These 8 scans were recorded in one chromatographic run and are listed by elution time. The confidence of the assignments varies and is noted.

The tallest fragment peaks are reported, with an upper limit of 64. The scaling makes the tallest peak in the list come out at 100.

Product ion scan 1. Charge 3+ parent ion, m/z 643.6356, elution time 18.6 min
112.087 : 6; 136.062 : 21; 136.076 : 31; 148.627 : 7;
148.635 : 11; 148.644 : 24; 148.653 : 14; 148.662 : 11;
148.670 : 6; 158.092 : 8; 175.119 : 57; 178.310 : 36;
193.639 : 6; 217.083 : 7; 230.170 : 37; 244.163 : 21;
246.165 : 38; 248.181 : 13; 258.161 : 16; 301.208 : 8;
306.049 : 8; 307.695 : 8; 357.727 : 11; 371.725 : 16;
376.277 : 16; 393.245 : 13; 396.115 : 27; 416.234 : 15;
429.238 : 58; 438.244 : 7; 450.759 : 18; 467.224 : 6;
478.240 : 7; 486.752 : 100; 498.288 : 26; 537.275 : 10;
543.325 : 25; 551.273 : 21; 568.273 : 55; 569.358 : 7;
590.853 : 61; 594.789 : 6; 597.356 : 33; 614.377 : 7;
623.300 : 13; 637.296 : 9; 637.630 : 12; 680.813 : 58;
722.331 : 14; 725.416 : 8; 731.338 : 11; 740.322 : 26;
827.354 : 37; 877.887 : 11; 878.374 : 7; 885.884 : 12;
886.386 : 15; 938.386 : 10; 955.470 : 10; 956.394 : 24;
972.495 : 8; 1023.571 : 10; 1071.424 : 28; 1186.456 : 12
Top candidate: (tmt)-REVQDDESGDTYER with an M+1 precursor (prob. 0.99)
Calculated monoisotopic mass: 1926.8758 Da
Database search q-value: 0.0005
Peak labels:
- 112.087: immonium R-NH3
- 136.076: immonium Y
- 158.092: y(1)-NH3
- 175.119: y(1)
- 193.639: b(1)++
- 217.083: ES internal
- 230.170: whole tag
- 258.161: b(2)++
- 307.695: b(3)++
- 371.725: b(4)++
- 429.238: b(5)++
- 467.224: y(3)
- 478.240: b(6)-NH3++
- 486.752: b(6)++
- 498.288: b(2)-NH3
- 551.273: b(7)++
- 568.273: y(4)
- 594.789: b(8)++
- 597.356: b(3)-NH3
- 623.300: b(9)++
- 637.296: p-H2O+++
- 637.630: p-NH3+++
- 680.813: b(10)++
- 722.331: b(11)-H2O++
- 725.416: b(4)-NH3
- 731.338: b(11)++
- 740.322: y(6)
- 827.354: y(7)
- 938.386: y(8)-H2O
- 955.470: b(6)-NH3
- 956.394: y(8)
- 972.495: b(6)
- 1071.424: y(9)
- 1186.456: y(10)

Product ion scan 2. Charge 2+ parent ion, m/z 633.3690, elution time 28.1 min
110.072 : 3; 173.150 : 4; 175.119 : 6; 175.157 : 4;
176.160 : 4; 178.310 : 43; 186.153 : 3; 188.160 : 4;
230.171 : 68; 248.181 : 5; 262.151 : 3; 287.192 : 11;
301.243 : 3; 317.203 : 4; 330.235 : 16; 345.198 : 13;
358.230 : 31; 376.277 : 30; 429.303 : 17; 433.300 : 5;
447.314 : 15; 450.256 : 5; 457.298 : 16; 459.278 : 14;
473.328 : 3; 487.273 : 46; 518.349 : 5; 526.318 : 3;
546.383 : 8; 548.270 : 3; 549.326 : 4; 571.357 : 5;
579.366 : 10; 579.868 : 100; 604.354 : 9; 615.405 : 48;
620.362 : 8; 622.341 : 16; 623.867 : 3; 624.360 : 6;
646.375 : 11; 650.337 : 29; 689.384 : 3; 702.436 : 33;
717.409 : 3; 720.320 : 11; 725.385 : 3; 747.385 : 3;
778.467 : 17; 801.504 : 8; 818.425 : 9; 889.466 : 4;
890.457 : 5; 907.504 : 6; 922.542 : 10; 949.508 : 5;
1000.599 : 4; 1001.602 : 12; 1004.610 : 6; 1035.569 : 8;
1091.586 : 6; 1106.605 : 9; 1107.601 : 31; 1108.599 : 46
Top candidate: (tmt)-GAEYPAAK(tmt) with an M+1 precursor (prob. 0.99)
Calculated monoisotopic mass: 1263.7229 Da
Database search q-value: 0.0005
Peak labels:
- 230.171: whole tag
- 287.192: b(1)
- 330.235: a(2)
- 358.230: b(2)
- 376.277: y(1)
- 429.303: y(2)-H2O
- 447.314: y(2)
- 459.278: a(3)
- 487.273: b(3)
- 518.349: y(3)
- 615.405: y(4)
- 622.341: a(4)
- 623.867: p-H2O++
- 624.360: p-NH3++
- 650.337: b(4)
- 747.385: b(5)
- 778.467: y(5)
- 818.425: b(6)
- 889.466: b(7)
- 907.504: y(6)

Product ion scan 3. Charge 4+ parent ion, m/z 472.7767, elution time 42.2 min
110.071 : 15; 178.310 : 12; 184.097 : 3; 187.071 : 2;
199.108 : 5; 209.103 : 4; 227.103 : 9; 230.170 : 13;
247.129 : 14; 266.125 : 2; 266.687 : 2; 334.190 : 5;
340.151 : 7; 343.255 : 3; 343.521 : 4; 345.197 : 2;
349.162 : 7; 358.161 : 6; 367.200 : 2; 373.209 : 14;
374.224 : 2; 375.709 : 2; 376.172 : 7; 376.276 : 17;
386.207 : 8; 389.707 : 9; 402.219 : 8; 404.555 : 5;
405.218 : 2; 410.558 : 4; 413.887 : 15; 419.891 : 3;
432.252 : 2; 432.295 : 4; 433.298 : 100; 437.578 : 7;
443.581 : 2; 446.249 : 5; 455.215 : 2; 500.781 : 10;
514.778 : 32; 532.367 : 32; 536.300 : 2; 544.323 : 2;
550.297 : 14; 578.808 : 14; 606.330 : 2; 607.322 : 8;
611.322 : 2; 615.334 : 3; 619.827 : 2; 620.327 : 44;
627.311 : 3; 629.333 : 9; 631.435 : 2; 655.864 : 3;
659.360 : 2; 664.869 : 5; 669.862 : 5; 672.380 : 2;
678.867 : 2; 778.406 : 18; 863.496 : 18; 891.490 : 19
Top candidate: (tmt)-LSGGD(-h2o)HIHAGTVVGK(tmt) (prob. 0.65); else (tmt)-LS(-h2o)GGDHIHAGTVVGK(tmt) (prob. 0.10)
The doubt is over which residue is modified.
Peak labels under the best match:
- 110.071: immonium H
- 209.103: HA internal
- 230.170: whole tag
- 266.125: HAG internal
- 266.687: y(3)++
- 343.255: b(1)
- 343.521: b(8)+++
- 367.200: b(9)+++
- 376.276: y(1)
- 386.207: b(10)+++
- 389.707: b(6)++
- 419.891: b(11)+++
- 433.298: y(2)
- 446.249: b(7)++
- 514.778: b(8)++
- 532.367: y(3)
- 550.297: b(9)++
- 578.808: b(10)++
- 620.327: b(11)-H2O++
- 629.333: b(11)++
- 631.435: y(4)
- 669.862: b(12)-H2O++
- 678.867: b(12)++
- 778.406: b(6)
- 863.496: a(7)
- 891.490: b(7)

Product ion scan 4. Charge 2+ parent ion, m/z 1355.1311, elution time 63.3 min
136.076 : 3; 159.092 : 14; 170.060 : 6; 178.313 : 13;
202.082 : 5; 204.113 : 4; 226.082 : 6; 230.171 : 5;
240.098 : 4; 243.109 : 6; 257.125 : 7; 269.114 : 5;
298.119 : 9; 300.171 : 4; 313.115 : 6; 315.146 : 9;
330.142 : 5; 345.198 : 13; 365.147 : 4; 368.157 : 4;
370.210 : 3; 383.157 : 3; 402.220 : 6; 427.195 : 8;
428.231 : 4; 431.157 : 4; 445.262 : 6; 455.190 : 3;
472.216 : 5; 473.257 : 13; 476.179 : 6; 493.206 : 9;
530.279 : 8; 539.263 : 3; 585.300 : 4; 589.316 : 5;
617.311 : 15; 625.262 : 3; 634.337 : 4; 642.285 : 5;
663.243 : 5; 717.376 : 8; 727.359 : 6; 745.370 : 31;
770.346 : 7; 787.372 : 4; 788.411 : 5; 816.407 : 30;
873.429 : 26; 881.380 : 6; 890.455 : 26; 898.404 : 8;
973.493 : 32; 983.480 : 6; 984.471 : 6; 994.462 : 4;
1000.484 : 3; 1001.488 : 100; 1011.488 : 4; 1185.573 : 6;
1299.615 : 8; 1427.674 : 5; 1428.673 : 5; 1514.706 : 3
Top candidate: (tmt)-DGAGSQAGQPSNQSQQQLWQNSY with an M+1 precursor (prob. 0.98)
Calculated monoisotopic mass: 2707.2425 Da
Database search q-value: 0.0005
Peak labels:
- 136.076: immonium Y
- 159.092: immonium W
- 202.082: SN internal
- 230.171: whole tag
- 243.109: NQ internal
- 257.125: QQ internal
- 269.114: y(2)
- 300.171: LW internal
- 315.146: WQ internal
- 330.142: SNQ internal
- 345.198: b(1)
- 365.147: y(3)-H2O
- 370.210: QQL internal
- 383.157: y(3)
- 402.220: b(2)
- 427.195: QPSN internal
- 428.231: QLW internal
- 445.262: a(3)
- 472.216: QSQQ internal
- 473.257: b(3)
- 493.206: y(4)-H2O
- 530.279: b(4)
- 589.316: a(5)
- 617.311: b(5)
- 642.285: PSNQSQ internal
- 717.376: a(6)
- 727.359: b(6)-H2O
- 745.370: b(6)
- 788.411: a(7)
- 816.407: b(7)
- 873.429: b(8)
- 973.493: a(9)
- 983.480: b(9)-H2O
- 1001.488: b(9)
- 1185.573: b(11)
- 1299.615: b(12)
- 1427.674: b(13)
- 1428.673: b(13) iso1
- 1514.706: b(14)

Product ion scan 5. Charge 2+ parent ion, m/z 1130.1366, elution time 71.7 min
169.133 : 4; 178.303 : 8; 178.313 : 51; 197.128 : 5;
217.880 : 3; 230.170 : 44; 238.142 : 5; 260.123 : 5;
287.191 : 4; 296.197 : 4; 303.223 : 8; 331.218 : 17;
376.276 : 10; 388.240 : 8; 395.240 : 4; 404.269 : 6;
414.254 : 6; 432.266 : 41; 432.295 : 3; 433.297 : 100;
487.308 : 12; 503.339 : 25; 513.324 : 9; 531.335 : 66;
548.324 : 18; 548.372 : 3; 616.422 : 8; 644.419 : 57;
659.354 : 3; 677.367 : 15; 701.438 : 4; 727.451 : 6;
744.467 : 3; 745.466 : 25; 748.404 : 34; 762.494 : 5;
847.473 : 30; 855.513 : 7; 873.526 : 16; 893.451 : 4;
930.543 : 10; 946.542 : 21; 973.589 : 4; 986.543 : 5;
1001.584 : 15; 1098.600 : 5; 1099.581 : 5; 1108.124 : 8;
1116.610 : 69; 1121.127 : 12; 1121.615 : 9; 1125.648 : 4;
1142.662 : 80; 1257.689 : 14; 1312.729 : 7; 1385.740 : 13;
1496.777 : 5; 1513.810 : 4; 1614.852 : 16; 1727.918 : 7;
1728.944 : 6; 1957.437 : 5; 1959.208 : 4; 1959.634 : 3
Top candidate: (tmt)-TTVITQGADPVVVAEDGK(tmt) with an M+1 precursor (prob. 0.99)
Calculated monoisotopic mass: 2257.2571 Da
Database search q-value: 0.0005
Peak labels:
- 169.133: PV-CO internal
- 197.128: PV internal
- 230.170: whole tag
- 296.197: PVV internal
- 303.223: a(1)
- 331.218: b(1)
- 376.276: y(1)
- 404.269: a(2)
- 414.254: b(2)-H2O
- 432.266: b(2)
- 433.297: y(2)
- 503.339: a(3)
- 513.324: b(3)-H2O
- 531.335: b(3)
- 548.324: y(3)
- 616.422: a(4)
- 644.419: b(4)
- 659.354: y(4)-H2O
- 677.367: y(4)
- 727.451: b(5)-H2O
- 745.466: b(5)
- 748.404: y(5)
- 847.473: y(6)
- 855.513: b(6)-H2O
- 873.526: b(6)
- 930.543: b(7)
- 946.542: y(7)
- 973.589: a(8)
- 1001.584: b(8)
- 1098.600: b(9)-H2O
- 1099.581: b(9)-NH3
- 1116.610: b(9)
- 1121.127: p-NH3++
- 1142.662: y(9)
- 1257.689: y(10)
- 1312.729: b(11)
- 1385.740: y(12)
- 1496.777: y(13)-NH3
- 1513.810: y(13)
- 1614.852: y(14)

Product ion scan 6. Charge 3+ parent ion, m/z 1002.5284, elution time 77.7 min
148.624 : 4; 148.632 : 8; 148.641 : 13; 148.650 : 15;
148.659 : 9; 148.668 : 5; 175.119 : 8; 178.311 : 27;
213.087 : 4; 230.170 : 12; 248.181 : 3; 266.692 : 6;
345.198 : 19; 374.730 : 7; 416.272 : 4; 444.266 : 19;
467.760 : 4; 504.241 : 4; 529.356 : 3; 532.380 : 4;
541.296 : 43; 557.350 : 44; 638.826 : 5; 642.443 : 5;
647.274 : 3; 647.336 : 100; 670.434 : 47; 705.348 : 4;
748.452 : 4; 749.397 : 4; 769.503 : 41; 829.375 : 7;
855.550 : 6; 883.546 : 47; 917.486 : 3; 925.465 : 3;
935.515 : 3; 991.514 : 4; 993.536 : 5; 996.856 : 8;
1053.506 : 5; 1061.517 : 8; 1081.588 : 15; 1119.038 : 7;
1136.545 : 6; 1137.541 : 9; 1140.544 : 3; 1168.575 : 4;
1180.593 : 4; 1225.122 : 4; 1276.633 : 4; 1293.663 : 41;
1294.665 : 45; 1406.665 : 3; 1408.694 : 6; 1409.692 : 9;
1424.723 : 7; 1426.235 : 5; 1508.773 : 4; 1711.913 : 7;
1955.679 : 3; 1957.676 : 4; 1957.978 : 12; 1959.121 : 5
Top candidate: (tmt)-DVLIVNPTSSNQVDPDFGESEK(tmt)R with an M+1 precursor (prob. 0.99)
Calculated monoisotopic mass: 3003.5555 Da
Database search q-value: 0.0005
Peak labels:
- 175.119: y(1)
- 213.087: DP internal
- 230.170: whole tag
- 266.692: y(2)++
- 345.198: b(1)
- 374.730: y(4)++
- 416.272: a(2)
- 444.266: b(2)
- 467.760: y(6)++
- 529.356: a(3)
- 532.380: y(2)
- 541.296: y(7)++
- 557.350: b(3)
- 638.826: y(9)-NH3++
- 642.443: a(4)
- 647.336: y(9)++
- 670.434: b(4)
- 748.452: y(4)
- 769.503: b(5)
- 855.550: a(6)
- 883.546: b(6)
- 917.486: y(6)-NH3
- 1061.517: y(17)++
- 1081.588: y(7)
- 1276.633: y(9)-NH3
- 1293.663: y(9)
- 1294.665: y(9) iso1
- 1408.694: y(10)
- 1409.692: y(10) iso1
- 1711.913: b(14)

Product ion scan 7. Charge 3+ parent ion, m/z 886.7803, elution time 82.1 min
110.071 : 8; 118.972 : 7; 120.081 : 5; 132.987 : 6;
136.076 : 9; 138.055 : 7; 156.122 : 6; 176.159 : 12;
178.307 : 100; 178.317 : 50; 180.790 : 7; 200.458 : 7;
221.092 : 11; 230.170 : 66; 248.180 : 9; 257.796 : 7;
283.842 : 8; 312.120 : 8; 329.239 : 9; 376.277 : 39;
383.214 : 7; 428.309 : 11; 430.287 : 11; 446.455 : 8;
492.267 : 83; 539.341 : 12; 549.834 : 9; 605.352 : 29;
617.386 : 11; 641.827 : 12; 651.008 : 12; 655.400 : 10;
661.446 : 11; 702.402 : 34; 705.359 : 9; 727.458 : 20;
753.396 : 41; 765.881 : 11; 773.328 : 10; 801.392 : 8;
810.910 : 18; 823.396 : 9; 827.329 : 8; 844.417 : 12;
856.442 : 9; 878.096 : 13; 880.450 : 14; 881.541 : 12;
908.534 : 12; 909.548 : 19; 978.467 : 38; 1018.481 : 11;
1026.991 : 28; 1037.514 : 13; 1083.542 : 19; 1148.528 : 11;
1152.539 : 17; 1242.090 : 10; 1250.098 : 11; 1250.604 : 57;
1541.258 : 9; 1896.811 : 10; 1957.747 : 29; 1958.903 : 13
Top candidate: (tmt)-FDLPGYDDK(tmt)NC(cam)GDYYK(tmt) with an M+1 precursor (prob. 0.99)
Calculated monoisotopic mass: 2656.3088 Da
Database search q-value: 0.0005
Peak labels:
- 120.081: immonium F
- 136.076: immonium Y
- 230.170: whole tag
- 376.277: y(1)
- 492.267: b(2)
- 539.341: y(2)
- 605.352: b(3)
- 702.402: b(4)
- 753.396: y(8)++
- 810.910: y(9)++
- 856.442: y(5)-H2O
- 880.450: p-H2O+++
- 978.467: b(13)++
- 1018.481: y(13)-NH3++
- 1026.991: y(13)++
- 1037.514: b(7)
- 1083.542: y(14)++
- 1148.528: y(7)
- 1152.539: b(8)

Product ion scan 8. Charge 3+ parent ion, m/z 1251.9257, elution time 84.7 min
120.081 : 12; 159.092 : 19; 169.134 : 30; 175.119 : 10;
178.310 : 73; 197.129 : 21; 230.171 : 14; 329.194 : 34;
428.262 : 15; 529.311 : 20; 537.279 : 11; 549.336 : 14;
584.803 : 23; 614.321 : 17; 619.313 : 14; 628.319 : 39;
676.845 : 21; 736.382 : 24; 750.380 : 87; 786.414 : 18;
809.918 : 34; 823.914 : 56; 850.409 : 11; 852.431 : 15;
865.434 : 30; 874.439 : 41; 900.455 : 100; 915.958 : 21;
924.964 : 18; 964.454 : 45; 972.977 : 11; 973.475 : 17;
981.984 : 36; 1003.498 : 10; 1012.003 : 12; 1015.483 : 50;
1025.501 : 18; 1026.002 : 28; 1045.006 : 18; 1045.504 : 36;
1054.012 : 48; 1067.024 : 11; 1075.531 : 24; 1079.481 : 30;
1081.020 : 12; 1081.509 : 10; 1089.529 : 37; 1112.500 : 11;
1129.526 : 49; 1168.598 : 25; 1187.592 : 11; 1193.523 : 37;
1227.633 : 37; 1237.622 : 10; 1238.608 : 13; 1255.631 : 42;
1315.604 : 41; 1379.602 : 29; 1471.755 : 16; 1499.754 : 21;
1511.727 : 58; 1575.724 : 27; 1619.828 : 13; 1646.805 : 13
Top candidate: (tmt)-YRPASSYNSPFFTTNSGAPVWNN(deam)NSSM(ox)TVGPR with an M+1 precursor (prob. 0.85)
Calculated monoisotopic mass: 3751.7528 Da
Peak labels:
- 120.081: immonium F
- 159.092: immonium W
- 169.134: PV-CO internal
- 175.119: y(1)
- 197.129: PV internal
- 230.171: whole tag
- 329.194: y(3)
- 428.262: y(4)
- 529.311: y(5)
- 549.336: b(2)
- 584.803: b(8)++
- 619.313: b(9)-H2O++
- 628.319: b(9)++
- 676.845: b(10)++
- 750.380: b(11)++
- 786.414: y(8)-CH4SO
- 823.914: b(12)++
- 850.409: y(8)
- 865.434: b(13)-H2O++
- 874.439: b(13)++
- 900.455: y(9)-CH4SO
- 915.958: b(14)-H2O++
- 924.964: b(14)++
- 964.454: y(9)
- 972.977: b(15)-H2O++
- 973.475: b(15)-NH3++
- 981.984: b(15)++
- 1015.483: y(10)-CH4SO
- 1025.501: b(16)++
- 1026.002: b(16)++ iso1
- 1045.006: b(17)-H2O++
- 1045.504: b(17)-NH3++
- 1054.012: b(17)++
- 1079.481: y(10)
- 1081.020: b(18)-NH3++
- 1089.529: b(18)++
- 1129.526: y(11)-CH4SO
- 1168.598: b(8)
- 1187.592: b(20)++
- 1193.523: y(11)
- 1227.633: a(9)
- 1237.622: b(9)-H2O
- 1238.608: b(9)-NH3
- 1255.631: b(9)
- 1315.604: y(12)-CH4SO
- 1379.602: y(12)
- 1471.755: a(11)
- 1499.754: b(11)
- 1511.727: y(14)-CH4SO
- 1575.724: y(14)

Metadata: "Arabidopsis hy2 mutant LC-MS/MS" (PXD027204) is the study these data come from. The specimen is from Arabidopsis thaliana. Conditions of this sample: strain: Col-4; material: seedlings; genotype: wild type; medium: half-strength Murashige and Skoog, 1% sucrose, agar; fraction: 5. The peptides come from proteins digested with trypsin. Fragmentation by HCD; spectra measured on Orbitrap Fusion Lumos.